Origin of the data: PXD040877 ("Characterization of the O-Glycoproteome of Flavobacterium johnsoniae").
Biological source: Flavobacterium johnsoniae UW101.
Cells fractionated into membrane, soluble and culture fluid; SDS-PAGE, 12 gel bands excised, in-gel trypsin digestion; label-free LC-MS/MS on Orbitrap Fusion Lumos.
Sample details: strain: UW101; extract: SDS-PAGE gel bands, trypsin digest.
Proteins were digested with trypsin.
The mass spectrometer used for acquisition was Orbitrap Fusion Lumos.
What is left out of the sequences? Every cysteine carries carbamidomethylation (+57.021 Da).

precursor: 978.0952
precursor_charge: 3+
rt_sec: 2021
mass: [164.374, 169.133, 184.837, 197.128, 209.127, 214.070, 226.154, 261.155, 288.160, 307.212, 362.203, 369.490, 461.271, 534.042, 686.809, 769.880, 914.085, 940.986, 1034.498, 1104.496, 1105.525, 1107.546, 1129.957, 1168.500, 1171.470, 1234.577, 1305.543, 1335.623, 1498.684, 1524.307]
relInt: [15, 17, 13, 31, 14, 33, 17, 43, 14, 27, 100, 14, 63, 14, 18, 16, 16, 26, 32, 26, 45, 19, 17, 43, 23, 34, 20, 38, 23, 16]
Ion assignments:
169.133 PV-CO internal
197.128 PV internal
209.127 b2-NH3
226.154 b2
261.155 y3
307.212 b3-H2O
362.203 y4
461.271 y5
1034.498 y10
1104.496 b10-CH4SO
1105.525 y11
1168.500 b10
1234.577 y12
1335.623 y13
1498.684 y14
Candidates:
1) KPVSFM(+15.99)MSEDHEYTEADDETIVTGGK	uncertain
2) KPVSFMM(+15.99)SEDHEYTEADDETIVTGGK	uncertain
Too few site-determining ions to place the modification firmly.
From protein: DNA helicase RecQ (Fjoh_0281, A5FNA4); Position in protein: 506-531; Species: Flavobacterium johnsoniae